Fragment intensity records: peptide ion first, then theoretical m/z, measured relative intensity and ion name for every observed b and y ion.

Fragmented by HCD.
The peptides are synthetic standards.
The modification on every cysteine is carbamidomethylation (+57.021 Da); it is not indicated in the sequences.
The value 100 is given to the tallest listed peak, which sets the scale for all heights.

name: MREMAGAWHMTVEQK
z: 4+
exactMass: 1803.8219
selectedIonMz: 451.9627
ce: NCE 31
147.113=29% [y1],
209.099=10% [b3 2+],
274.620=2% [b4 2+],
275.171=18% [y2],
288.149=15% [b2],
310.138=2% [b5 2+],
377.187=4% [y9 3+],
404.214=7% [y3],
417.191=100% [b3],
436.718=43% [y7 2+],
503.282=11% [y4],
529.758=28% [y8 2+],
548.232=67% [b4],
558.601=6% [y14 3+],
565.277=10% [y9 2+],
593.787=69% [y10 2+],
601.257=3% [b10 2+],
604.330=26% [y5],
619.269=12% [b5],
629.306=33% [y11 2+],
676.291=8% [b6],
735.371=38% [y6],
872.429=25% [y7]
END

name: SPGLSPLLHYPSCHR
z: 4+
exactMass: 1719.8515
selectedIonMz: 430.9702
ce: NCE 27
175.119=22% [y1],
185.092=34% [b2],
312.178=21% [y2],
319.477=17% [y7 3+],
328.650=50% [y5 2+],
355.198=19% [b4],
427.217=95% [y10 3+],
472.209=22% [y3],
478.711=70% [y7 2+],
535.253=26% [y8 2+],
640.322=46% [y10 2+],
656.293=100% [y5],
683.838=54% [y11 2+],
819.357=45% [y6],
956.416=19% [y7]
END

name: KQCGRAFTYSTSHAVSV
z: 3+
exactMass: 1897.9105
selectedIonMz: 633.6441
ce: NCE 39
118.086=30% [y1],
205.118=99% [y2],
209.099=21% [b3 2+],
257.161=16% [b2],
475.237=30% [b8 2+],
475.733=14% [y9 2+],
556.769=22% [b9 2+],
600.285=60% [b10 2+],
630.314=11% [b5],
650.809=51% [b11 2+],
694.325=100% [b12 2+],
762.854=21% [b13 2+],
787.394=11% [y8]
END

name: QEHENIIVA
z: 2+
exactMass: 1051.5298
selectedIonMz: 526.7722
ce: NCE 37
189.123=44% [y2],
258.108=1% [b2],
262.609=1% [b4 2+],
302.207=1% [y3],
319.630=14% [b5 2+],
376.172=3% [b6 2+],
395.167=11% [b3],
524.210=11% [b4],
638.253=76% [b5],
751.337=100% [b6],
864.421=16% [b7]
END

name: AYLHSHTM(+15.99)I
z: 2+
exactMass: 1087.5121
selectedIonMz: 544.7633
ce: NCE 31
132.102=8% [y1],
235.108=100% [b2],
279.137=41% [y2],
348.192=4% [b3],
355.174=12% [b6 2+],
371.171=41% [y6 2+],
380.185=20% [y3],
405.698=50% [b7 2+],
427.713=39% [y7 2+],
479.216=36% [b8 2+],
485.251=15% [b4],
509.245=16% [y8 2+],
517.244=21% [y4],
572.283=15% [b5],
604.276=38% [y5],
709.342=19% [b6],
741.335=75% [y6],
810.389=14% [b7],
854.419=51% [y7]
END